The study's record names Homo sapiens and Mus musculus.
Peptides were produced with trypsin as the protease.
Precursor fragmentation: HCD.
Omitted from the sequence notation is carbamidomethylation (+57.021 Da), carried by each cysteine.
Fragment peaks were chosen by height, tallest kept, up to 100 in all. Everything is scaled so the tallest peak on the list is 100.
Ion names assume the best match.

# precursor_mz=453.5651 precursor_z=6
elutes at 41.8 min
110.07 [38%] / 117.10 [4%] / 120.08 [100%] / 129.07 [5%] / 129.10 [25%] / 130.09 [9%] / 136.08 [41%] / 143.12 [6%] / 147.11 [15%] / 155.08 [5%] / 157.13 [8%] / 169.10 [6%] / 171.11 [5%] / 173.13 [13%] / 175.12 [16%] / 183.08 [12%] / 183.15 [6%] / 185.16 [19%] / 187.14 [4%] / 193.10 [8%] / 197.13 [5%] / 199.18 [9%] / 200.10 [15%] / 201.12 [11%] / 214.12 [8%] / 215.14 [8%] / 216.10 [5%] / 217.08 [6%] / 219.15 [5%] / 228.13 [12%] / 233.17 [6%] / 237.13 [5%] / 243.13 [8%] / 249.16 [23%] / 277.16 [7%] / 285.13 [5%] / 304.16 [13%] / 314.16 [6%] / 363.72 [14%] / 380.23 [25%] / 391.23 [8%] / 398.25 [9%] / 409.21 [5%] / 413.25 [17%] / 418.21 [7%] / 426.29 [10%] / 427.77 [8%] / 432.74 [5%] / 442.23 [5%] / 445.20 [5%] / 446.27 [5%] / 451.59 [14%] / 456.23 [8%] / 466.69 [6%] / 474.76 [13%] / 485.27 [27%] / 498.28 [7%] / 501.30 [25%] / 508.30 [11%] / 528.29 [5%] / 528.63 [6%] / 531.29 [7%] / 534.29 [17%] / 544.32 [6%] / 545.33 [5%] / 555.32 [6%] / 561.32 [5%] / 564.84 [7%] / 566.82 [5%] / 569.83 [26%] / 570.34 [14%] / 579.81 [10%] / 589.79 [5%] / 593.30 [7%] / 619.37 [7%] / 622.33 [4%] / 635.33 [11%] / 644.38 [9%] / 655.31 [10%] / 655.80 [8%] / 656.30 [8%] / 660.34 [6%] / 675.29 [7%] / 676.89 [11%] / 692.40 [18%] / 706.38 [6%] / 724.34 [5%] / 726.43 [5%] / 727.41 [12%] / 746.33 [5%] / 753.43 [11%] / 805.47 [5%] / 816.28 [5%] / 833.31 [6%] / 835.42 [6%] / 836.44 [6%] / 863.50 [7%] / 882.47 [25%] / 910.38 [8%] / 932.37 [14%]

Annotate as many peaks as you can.
110.07,immonium H
120.08,immonium F
136.08,immonium Y
155.08,int PG
175.12,y1
214.12,b2
217.08,int ES
237.13,int VH
285.13,int HF
363.72,y6++
380.23,y9+++
398.25,int QIR
413.25,y10+++
427.77,y7++
451.59,y11+++
466.69,b8++
485.27,y12+++
501.30,y8++
534.29,y13+++
561.32,y9-NH3++
569.83,y9++
619.37,y10++
676.89,y11++
726.43,y6
727.41,y12++
836.44,y14++
932.37,b8

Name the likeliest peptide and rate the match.
1) VNESSHYDLAFTDVHFKPGQIRR (0.99)